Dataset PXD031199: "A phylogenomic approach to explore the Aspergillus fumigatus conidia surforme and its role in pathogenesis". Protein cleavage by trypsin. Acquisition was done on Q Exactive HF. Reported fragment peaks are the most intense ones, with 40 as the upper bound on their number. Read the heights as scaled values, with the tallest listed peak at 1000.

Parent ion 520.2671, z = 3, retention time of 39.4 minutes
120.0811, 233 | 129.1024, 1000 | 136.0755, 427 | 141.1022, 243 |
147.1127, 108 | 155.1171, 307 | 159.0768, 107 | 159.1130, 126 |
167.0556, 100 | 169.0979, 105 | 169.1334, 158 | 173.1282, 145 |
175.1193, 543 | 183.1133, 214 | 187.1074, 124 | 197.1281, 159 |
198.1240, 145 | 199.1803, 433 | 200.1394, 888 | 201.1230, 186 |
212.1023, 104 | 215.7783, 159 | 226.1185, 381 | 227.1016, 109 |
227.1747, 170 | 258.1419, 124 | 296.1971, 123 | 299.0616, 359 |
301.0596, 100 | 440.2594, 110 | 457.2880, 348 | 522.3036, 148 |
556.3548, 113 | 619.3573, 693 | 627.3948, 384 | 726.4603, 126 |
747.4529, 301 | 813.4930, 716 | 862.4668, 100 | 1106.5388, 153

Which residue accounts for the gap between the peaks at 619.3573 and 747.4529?
Here the gap is 128.0956, a match for lysine (K) with its residue mass of 128.0950.

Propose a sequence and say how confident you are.
- NIPQEDDKPFTVR, 99%

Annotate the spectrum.
120.0811: immonium F
175.1193: y1
200.1394: a2
522.3036: y4
619.3573: y5
747.4529: y6
1106.5388: y9

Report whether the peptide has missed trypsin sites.
None.

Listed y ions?
y1, y4, y5, y6 and y9.